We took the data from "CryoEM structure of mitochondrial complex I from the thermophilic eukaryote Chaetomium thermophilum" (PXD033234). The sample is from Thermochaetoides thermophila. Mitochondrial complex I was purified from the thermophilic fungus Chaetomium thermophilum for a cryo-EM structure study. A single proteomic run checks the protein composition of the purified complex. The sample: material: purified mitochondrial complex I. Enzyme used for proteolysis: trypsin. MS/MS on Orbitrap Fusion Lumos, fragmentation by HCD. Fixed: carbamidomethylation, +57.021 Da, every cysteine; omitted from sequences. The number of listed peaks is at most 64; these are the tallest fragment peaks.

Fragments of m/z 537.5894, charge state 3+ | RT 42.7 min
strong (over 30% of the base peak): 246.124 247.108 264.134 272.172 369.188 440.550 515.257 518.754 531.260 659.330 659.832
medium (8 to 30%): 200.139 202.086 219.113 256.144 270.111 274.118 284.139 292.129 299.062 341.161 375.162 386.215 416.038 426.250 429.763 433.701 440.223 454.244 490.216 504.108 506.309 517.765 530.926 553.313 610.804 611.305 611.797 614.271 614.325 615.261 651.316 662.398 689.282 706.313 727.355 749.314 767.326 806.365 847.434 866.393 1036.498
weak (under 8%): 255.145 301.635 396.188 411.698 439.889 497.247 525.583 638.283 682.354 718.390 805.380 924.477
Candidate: QYPWGIVEVENPR and an aluminium ion in place of three protons (+23.958 Da), position not fixed by the fragments
Assignment confidence: 0.90
Protein match: Septin-type G domain-containing protein (CTHT_0011000, G0S0R8); Location: 243-255; Measured neutral mass: 1609.746 Da
Matched peaks: 264.134 [a2] | 272.172 [y2] | 369.188 [y3-NH3] | 440.550 [y11 3+] | 518.754 [y9 2+] | 274.118 [b2-H2O] | 386.215 [y3] | 767.326 [y6] | 651.316 [y11-H2O 2+] | 341.161 [PWG internal] | 614.271 [b5-H2O] | 866.393 [y7] | 611.797 [y10 2+] | 454.244 [PWGI internal] | 292.129 [b2] | 270.111 [y4 2+] | 1036.498 [y9] | 727.355 [b6-H2O] | 433.701 [y7 2+] | 553.313 [PWGIV internal] | 749.314 [y6-H2O] | 375.162 [y6-H2O 2+] | 615.261 [b5-NH3] | 638.283 [y5] | 682.354 [PWGIVE internal] | 255.145 [y2-NH3]